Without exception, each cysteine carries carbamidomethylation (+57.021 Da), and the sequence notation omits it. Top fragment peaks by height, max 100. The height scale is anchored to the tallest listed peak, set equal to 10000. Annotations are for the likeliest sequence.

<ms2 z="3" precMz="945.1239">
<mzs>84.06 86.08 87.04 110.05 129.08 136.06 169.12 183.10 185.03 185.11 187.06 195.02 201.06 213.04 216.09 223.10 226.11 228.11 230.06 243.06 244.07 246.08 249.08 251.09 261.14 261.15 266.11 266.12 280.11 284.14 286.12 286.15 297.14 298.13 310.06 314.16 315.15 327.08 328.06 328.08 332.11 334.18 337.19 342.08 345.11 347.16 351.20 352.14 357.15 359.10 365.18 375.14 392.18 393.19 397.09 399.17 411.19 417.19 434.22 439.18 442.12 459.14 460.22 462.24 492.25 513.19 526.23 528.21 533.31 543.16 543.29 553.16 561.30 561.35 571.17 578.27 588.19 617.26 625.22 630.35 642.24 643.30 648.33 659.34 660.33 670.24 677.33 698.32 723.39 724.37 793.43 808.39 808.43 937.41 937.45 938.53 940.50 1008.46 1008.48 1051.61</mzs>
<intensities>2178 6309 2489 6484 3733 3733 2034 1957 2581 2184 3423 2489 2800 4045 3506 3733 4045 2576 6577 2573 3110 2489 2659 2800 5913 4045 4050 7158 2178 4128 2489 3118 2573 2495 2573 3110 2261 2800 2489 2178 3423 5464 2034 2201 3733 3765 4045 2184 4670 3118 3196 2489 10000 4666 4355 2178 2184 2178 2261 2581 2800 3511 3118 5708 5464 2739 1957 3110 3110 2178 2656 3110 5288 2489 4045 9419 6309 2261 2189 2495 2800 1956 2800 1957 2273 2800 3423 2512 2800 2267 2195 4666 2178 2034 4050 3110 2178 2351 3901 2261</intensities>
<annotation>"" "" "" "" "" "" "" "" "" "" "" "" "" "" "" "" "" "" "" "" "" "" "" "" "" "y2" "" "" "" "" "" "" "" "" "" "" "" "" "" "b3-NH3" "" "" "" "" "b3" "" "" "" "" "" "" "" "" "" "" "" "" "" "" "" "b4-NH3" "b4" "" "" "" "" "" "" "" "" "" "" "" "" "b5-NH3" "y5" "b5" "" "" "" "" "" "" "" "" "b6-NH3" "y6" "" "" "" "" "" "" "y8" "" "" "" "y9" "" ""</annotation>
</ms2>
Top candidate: DNDNEVPVHQVSYTNLAEMVGEMNK, 90%
Modifications: none; Elemental formula: C118H185N33O44S2; Theoretical neutral mass: 2832.2695 Da; Error: +28.4 ppm; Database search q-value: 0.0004; From protein: Uncharacterized protein YvyC (yvyC, P39737); Species: Bacillus subtilis; Precursor neutral mass: 2832.350 Da

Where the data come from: The biological material was derived from Bacillus subtilis. Recorded for this sample: extract: phosphopeptide enrichment. Protease used: trypsin. The instrument used was TripleTOF 5600.